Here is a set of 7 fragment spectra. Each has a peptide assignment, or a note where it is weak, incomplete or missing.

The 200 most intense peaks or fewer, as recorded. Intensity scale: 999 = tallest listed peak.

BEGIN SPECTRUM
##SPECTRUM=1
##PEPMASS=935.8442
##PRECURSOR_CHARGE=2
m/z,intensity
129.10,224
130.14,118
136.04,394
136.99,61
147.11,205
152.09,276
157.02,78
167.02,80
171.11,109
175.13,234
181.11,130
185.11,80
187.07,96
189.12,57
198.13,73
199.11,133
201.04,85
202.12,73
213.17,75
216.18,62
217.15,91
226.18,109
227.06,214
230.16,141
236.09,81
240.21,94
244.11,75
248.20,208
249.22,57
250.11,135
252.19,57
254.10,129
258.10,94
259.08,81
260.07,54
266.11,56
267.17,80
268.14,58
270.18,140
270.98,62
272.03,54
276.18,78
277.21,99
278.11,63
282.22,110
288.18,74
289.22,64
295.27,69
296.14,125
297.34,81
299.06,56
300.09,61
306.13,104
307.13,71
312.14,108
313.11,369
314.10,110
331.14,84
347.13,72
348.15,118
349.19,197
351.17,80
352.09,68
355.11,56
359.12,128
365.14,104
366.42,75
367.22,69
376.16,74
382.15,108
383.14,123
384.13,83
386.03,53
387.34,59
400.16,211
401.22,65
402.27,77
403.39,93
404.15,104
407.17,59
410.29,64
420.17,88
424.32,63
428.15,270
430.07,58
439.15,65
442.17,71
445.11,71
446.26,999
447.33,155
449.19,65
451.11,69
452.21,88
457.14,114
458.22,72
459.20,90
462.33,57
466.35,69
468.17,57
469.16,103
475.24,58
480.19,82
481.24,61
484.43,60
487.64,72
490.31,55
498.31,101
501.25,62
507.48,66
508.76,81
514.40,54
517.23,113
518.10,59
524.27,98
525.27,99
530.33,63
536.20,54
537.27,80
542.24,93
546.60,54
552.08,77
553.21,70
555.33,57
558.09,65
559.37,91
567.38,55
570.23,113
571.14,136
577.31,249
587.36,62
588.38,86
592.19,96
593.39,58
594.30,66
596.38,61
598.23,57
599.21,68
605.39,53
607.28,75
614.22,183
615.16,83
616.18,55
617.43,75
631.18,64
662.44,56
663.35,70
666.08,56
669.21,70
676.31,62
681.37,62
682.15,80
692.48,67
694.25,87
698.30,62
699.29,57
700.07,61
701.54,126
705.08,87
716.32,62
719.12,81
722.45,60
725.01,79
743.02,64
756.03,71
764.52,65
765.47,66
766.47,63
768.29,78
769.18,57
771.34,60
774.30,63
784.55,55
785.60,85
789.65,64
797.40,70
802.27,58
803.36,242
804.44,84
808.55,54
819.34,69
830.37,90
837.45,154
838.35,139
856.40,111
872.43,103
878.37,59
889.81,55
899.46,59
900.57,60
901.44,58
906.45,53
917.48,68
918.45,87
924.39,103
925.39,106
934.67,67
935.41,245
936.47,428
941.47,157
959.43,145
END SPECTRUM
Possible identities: {"SENS(+79.97)STQSS(+79.97)PEMPTTK": 0.40, "SENSS(+79.97)TQSS(+79.97)PEMPTTK": 0.15, "SENSST(+79.97)QSS(+79.97)PEMPTTK": 0.15, "S(+79.97)ENSSTQSS(+79.97)PEMPTTK": 0.10}
Peak assignments for the first candidate:
mz,ion
147.11,y1
248.20,y2
349.19,y3
446.26,y4
577.31,y5
217.15,b2
331.14,b3
129.10,y1-H2O
230.16,y2-H2O
872.43,y8-H3PO4
959.43,y9-H3PO4
199.11,b2-H2O
313.11,b3-H2O
400.16,b4-H3PO4
669.21,b6-NH3
716.32,b7-H3PO4
189.12,a2
480.19,b4-H2O or y9-H3PO4++
803.36,y7 or b8-H3PO4
401.22,b4-H3PO4 isotope
447.33,y4 isotope

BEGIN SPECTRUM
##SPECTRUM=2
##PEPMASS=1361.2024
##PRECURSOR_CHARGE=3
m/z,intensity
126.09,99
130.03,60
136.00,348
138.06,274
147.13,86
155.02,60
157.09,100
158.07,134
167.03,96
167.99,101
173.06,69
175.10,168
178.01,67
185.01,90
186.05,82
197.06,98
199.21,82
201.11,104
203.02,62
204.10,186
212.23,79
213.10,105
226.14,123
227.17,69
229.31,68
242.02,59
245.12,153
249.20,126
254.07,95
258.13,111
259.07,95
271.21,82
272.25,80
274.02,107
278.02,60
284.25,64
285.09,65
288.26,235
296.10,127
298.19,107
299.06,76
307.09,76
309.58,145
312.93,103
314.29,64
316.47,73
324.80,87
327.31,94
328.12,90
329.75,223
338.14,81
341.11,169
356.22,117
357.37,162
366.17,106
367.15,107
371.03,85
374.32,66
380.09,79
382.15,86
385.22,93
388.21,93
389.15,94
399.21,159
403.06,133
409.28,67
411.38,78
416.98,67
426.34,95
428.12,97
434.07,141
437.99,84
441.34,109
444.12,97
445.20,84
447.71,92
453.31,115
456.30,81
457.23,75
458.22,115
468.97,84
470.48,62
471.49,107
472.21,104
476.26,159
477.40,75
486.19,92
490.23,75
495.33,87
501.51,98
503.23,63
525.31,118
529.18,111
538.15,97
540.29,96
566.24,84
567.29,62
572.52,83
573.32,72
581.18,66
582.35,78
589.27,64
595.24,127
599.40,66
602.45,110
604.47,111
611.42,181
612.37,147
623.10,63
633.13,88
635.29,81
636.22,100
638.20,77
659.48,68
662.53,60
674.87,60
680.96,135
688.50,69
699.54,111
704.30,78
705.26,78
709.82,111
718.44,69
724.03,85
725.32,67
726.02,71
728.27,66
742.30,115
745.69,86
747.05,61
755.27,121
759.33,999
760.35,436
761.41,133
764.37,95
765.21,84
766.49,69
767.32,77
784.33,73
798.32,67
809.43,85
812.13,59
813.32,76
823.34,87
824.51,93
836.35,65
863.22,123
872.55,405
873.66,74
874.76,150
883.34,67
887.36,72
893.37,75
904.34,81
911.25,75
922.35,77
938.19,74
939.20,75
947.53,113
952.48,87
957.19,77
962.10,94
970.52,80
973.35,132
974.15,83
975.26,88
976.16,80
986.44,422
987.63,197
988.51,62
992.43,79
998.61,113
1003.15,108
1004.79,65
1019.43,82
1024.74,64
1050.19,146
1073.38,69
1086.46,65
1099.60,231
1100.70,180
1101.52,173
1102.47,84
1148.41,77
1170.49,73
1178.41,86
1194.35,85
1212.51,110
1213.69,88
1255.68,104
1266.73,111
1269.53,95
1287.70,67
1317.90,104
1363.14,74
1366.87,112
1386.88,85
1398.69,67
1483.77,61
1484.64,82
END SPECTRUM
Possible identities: unidentified

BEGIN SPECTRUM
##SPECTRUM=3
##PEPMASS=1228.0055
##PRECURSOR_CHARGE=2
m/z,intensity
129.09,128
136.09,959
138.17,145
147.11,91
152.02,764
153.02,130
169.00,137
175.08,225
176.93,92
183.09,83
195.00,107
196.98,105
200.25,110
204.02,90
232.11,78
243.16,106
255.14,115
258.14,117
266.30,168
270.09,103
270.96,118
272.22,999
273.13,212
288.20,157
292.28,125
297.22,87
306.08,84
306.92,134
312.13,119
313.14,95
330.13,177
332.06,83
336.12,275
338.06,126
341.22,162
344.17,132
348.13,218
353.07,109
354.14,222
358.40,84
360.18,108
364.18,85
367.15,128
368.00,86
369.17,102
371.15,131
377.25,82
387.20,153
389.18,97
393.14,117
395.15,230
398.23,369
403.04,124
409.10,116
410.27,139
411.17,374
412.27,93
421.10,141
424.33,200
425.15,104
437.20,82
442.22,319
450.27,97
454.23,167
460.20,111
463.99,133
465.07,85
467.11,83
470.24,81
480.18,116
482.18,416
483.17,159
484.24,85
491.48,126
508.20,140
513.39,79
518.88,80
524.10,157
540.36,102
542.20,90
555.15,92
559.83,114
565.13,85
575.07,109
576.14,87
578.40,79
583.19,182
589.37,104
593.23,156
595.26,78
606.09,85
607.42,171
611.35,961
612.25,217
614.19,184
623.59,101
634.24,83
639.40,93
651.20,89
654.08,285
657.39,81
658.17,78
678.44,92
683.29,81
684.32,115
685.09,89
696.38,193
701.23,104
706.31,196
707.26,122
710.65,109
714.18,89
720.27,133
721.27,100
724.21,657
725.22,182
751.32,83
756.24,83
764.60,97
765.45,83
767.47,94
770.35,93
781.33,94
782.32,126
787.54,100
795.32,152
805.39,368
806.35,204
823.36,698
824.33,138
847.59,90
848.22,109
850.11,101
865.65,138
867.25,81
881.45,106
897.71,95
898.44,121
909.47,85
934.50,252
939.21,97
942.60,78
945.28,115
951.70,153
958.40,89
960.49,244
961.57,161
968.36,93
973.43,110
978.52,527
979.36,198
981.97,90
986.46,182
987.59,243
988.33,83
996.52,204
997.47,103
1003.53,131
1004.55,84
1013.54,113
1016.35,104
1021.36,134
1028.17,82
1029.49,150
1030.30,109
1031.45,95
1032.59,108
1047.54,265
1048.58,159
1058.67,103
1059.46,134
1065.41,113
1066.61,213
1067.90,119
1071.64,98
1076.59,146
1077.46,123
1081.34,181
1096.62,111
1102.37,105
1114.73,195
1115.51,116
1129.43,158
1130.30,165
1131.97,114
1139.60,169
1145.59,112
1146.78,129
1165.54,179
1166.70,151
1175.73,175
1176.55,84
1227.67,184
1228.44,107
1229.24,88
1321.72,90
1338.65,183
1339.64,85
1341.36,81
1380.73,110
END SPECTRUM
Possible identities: {"TDHGAEIVYKS(+79.97)PVVS(+79.97)GDTS(+79.97)PR": 0.65, "TDHGAEIVY(+79.97)KS(+79.97)PVVSGDTS(+79.97)PR": 0.30}
Peak assignments for the first candidate:
mz,ion
175.08,y1
272.22,y2
1341.36,y11
354.14,b3
411.17,b4
482.18,b5
611.35,b6
724.21,b7
823.36,b8
986.46,b9
255.14,y2-NH3
341.22,y3-H3PO4
442.22,y4-H3PO4
781.33,y7-H3PO4
336.12,b3-H2O
393.14,b4-H2O
593.23,b6-H2O
706.31,b7-H2O
805.39,b8-H2O
454.23,a5
696.38,a7
978.52,y8 or y16-H2O++
136.09,imm. Y
412.27,b4 isotope
483.17,b5 isotope
612.25,b6 isotope
725.22,b7 isotope
806.35,b8-H2O isotope
824.33,b8 isotope

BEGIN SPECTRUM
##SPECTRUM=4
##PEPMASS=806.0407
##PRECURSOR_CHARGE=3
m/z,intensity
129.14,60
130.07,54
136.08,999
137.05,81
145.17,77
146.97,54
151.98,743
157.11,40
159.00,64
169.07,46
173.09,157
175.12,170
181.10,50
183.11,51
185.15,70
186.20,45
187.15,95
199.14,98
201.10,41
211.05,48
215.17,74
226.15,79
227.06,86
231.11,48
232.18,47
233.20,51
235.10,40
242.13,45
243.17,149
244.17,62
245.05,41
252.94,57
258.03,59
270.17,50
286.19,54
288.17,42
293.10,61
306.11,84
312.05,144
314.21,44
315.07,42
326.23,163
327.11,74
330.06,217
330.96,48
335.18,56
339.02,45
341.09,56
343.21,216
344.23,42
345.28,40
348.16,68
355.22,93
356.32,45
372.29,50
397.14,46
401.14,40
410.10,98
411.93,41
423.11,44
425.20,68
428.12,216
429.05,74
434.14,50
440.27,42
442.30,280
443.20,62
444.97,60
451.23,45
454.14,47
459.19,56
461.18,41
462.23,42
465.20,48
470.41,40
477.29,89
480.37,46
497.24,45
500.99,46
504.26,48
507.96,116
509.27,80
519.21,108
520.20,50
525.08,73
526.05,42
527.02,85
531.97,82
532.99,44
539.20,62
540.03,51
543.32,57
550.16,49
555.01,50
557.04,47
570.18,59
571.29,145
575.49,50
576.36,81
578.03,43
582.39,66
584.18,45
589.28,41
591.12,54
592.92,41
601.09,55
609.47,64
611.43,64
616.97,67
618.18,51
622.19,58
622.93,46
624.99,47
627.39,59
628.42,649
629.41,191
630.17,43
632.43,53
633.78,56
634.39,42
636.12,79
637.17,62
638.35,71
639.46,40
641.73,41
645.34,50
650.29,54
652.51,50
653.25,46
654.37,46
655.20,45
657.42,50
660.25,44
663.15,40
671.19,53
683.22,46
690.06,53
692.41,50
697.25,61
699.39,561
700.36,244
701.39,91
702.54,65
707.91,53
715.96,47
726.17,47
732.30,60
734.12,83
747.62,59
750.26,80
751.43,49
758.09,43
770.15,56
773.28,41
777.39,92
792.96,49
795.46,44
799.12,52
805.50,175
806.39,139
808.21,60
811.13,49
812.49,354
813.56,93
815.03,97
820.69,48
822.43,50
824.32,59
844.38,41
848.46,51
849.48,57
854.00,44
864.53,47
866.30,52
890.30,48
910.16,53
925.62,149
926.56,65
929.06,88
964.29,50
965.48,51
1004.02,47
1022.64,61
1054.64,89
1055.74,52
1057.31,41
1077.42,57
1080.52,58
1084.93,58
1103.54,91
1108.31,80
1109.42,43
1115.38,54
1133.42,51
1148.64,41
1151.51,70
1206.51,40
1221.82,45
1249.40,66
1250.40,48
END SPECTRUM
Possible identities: {"TALPT(+79.97)S(+79.97)GSSTGELELLAGEVPAR": 0.50, "TALPTSGS(+79.97)S(+79.97)TGELELLAGEVPAR": 0.10, "TALPTSGS(+79.97)ST(+79.97)GELELLAGEVPAR": 0.05}
Peak assignments for the first candidate:
mz,ion
175.12,y1
343.21,y3
442.30,y4
571.29,y5
628.42,y6
699.39,y7
812.49,y8
925.62,y9
1054.64,y10
815.03,y16++
173.09,b2
1249.40,b12
326.23,y3-NH3
777.39,b8-H3PO4
1151.51,b12-H3PO4
576.36,b12-H3PO4++
355.22,a4
443.20,y4 isotope
629.41,y6 isotope
700.36,y7 isotope
813.56,y8 isotope
926.56,y9 isotope
1055.74,y10 isotope
1250.40,b12 isotope

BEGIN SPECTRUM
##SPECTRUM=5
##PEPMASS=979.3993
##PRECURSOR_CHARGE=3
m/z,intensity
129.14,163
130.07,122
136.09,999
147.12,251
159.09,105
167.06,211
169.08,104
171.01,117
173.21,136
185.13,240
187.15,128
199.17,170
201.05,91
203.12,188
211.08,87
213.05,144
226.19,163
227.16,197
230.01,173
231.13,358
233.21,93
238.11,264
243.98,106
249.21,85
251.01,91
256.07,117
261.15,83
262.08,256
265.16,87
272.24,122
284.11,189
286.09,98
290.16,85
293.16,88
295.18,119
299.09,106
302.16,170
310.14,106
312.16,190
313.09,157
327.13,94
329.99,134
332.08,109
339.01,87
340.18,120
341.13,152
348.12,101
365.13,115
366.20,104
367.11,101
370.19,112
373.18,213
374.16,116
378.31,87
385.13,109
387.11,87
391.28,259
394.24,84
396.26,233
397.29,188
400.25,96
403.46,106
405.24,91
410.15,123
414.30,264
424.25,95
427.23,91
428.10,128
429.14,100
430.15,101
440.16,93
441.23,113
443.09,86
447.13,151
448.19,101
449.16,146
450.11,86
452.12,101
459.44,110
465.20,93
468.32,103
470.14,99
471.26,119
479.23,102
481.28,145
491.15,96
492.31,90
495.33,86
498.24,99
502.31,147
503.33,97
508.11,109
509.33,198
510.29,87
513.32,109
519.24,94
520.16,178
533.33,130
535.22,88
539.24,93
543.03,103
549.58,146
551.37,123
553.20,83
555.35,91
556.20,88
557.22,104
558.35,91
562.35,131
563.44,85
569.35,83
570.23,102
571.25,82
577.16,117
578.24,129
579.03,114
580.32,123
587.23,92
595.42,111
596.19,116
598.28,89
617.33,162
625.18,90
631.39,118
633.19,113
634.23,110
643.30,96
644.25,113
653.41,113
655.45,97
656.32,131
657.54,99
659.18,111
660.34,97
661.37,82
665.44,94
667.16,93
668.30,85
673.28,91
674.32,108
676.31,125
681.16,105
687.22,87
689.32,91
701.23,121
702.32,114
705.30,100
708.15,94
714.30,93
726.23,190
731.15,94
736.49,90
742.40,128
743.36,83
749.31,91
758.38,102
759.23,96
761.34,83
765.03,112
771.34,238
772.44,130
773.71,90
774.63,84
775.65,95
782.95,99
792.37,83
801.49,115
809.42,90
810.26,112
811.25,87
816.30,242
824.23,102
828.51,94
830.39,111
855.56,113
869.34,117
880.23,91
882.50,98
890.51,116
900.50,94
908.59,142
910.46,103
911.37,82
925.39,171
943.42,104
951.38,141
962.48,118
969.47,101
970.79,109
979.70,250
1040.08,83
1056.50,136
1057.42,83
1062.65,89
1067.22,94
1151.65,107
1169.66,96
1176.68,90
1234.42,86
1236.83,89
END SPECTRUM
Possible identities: {"TEATQGLDYVPSAGTIS(+79.97)PTS(+79.97)S(+79.97)LEEDK": 0.35, "TEATQGLDYVPS(+79.97)AGTIS(+79.97)PTSS(+79.97)LEEDK": 0.15, "TEATQGLDYVPSAGT(+79.97)IS(+79.97)PTSS(+79.97)LEEDK": 0.10, "TEATQGLDYVPSAGTIS(+79.97)PT(+79.97)SS(+79.97)LEEDK": 0.10}
Peak assignments for the first candidate:
mz,ion
147.12,y1
262.08,y2
391.28,y3
520.16,y4
633.19,y5
231.13,b2
302.16,b3
816.30,b8
869.34,y7-H3PO4
136.09,imm. Y

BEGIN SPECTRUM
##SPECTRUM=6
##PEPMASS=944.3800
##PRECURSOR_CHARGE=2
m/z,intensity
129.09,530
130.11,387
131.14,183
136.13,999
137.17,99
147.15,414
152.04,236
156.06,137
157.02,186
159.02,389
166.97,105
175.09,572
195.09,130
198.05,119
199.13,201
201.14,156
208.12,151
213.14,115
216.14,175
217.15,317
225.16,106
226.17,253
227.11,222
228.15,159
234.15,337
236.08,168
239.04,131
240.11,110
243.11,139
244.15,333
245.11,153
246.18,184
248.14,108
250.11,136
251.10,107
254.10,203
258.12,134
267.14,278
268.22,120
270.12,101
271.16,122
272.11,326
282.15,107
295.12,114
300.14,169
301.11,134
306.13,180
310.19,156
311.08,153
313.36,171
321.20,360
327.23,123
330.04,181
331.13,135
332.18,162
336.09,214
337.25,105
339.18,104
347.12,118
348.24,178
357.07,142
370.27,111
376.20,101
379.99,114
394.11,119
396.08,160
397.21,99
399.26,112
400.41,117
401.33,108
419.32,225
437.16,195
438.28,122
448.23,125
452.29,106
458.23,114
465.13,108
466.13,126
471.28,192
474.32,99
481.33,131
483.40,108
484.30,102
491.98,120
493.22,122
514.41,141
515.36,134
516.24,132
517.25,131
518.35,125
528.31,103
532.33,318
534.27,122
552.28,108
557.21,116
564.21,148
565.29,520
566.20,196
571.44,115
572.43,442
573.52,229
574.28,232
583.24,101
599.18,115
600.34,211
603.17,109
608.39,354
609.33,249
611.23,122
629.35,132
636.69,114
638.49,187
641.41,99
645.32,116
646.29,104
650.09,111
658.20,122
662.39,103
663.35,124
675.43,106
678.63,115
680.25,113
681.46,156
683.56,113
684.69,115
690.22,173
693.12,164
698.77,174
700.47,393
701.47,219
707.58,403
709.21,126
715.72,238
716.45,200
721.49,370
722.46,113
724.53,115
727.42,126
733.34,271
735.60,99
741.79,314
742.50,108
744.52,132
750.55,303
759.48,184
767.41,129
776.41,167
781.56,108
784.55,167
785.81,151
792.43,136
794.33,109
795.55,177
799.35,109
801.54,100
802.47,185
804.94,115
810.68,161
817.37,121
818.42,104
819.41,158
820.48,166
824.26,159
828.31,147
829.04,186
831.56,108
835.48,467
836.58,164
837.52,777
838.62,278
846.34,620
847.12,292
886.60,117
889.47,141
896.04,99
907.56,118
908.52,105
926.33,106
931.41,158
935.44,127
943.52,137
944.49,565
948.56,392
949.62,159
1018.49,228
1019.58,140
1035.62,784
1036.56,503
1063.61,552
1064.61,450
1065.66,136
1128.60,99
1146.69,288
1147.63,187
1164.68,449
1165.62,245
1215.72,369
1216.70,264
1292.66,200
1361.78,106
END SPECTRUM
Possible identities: {"SSS(+79.97)S(+79.97)SQESLNRPFSSK": 0.50, "SSSS(+79.97)S(+79.97)QESLNRPFSSK": 0.15, "SSS(+79.97)SS(+79.97)QESLNRPFSSK": 0.10, "SS(+79.97)SS(+79.97)SQESLNRPFSSK": 0.05}
Peak assignments for the first candidate:
mz,ion
234.15,y2
321.20,y3
565.29,y5
721.49,y6
835.48,y7
948.56,y8
1035.62,y9
1164.68,y10
1292.66,y11
175.09,b2
129.09,y1-H2O
216.14,y2-H2O
244.15,b3-H3PO4
147.15,y1 or a2
935.44,precursor-H2O++
566.20,y5 isotope
722.46,y6 isotope
836.58,y7 isotope
949.62,y8 isotope
1036.56,y9 isotope
1165.62,y10 isotope

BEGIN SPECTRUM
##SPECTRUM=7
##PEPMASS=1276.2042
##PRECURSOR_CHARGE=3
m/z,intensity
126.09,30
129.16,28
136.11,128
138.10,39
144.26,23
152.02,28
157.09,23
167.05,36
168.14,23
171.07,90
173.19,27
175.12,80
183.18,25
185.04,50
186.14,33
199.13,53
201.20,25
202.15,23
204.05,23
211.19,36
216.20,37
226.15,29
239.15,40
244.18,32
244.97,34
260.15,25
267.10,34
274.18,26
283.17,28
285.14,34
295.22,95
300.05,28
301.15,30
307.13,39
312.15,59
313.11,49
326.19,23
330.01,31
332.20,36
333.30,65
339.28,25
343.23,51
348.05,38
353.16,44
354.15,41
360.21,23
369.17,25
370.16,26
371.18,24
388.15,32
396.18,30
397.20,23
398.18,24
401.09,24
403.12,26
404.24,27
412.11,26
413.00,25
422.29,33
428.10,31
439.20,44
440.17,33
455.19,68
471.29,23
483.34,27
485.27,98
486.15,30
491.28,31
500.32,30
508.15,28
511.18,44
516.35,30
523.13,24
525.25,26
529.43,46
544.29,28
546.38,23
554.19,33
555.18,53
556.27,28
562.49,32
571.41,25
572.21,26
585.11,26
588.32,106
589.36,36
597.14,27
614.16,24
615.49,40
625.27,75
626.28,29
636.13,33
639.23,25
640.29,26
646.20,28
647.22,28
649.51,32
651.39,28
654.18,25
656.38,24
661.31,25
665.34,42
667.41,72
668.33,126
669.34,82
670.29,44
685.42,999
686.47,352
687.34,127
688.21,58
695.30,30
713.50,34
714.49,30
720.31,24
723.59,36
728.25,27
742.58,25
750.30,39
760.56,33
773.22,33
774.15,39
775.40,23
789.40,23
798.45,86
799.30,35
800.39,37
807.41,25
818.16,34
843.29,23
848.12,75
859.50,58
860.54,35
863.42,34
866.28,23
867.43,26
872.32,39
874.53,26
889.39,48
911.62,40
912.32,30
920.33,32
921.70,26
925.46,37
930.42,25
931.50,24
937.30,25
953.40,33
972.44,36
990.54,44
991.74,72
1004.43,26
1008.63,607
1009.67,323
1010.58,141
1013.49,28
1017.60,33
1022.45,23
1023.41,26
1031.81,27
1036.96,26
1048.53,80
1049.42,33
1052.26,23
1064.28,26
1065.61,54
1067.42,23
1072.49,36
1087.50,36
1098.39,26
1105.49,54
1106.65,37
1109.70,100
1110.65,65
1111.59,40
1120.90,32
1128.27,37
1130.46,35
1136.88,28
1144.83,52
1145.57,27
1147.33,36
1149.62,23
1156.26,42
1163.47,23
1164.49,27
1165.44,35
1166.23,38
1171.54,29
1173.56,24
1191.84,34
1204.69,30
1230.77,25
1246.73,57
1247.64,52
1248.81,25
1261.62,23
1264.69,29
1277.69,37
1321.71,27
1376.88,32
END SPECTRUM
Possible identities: unidentified

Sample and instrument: The sample derives from Mus musculus. Instrument of acquisition: Orbitrap Fusion Lumos. Expect fragment mass errors of up to 0.5 m/z.